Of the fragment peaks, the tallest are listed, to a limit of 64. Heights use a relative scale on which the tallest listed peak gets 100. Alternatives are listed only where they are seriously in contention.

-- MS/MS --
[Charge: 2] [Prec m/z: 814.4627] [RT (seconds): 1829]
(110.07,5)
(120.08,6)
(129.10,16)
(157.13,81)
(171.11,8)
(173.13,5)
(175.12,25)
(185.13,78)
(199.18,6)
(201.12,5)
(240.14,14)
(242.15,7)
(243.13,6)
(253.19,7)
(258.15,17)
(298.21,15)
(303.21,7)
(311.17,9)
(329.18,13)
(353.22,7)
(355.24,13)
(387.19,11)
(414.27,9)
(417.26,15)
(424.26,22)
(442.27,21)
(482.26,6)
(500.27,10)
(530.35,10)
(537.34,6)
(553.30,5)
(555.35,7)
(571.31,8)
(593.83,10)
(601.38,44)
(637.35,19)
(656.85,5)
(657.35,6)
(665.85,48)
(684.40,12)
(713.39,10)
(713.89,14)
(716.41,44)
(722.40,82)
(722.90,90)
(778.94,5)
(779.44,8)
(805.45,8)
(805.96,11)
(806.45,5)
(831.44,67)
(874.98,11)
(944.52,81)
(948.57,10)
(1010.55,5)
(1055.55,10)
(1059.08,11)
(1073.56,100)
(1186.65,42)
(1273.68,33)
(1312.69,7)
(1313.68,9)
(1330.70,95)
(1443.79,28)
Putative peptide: AIIGSLELDDALNKR (prob. 0.99)
PTMs: none
Molecular formula: C70H122N20O24
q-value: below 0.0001
Residues whose order the peaks leave open: none
Ion assignments: 157.13: a_2, 171.11: internal IG, 173.13: internal SL-CO, 175.12: y_1, 185.13: b_2, 201.12: internal SL, 240.14: internal IGS-H2O, 243.13: internal LE, 258.15: internal IGS, 298.21: b_3, 303.21: y_2, 355.24: b_4, 387.19: internal GSLE, 414.27: a_5, 417.26: y_3, 424.26: b_5-H2O, 442.27: b_5, 530.35: y_4, 537.34: b_6-H2O, 555.35: b_6, 593.83: y_10^2, 601.38: y_5, 637.35: y_11^2, 656.85: y_12-H2O^2, 657.35: y_12-NH3^2, 665.85: y_12^2, 684.40: b_7, 713.39: y_13-H2O^2, 713.89: y_13-H2O^2 iso1, 716.41: y_6, 722.40: y_13^2, 722.90: y_13^2 iso1, 778.94: y_14^2, 779.44: y_14^2 iso1, 805.45: precursor-H2O^2, 805.96: precursor-H2O^2 iso1, 831.44: y_7, 944.52: y_8, 1055.55: y_9-H2O, 1073.56: y_9, 1186.65: y_10, 1273.68: y_11, 1312.69: y_12-H2O, 1313.68: y_12-NH3, 1330.70: y_12, 1443.79: y_13

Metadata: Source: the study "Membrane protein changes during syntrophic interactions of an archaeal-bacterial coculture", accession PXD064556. Species listed for the study: Nitratidesulfovibrio vulgaris str. Hildenborough and Methanococcus maripaludis S2. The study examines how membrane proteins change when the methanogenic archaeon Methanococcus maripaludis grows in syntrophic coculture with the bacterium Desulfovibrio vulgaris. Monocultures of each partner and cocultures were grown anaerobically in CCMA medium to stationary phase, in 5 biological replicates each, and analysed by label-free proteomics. Sample conditions: material: whole cells; medium: CCMA medium, anaerobic, 37 °C; time: stationary phase. Proteolysis was carried out with trypsin. The spectra come from Orbitrap Exploris 480, and fragmentation was by HCD.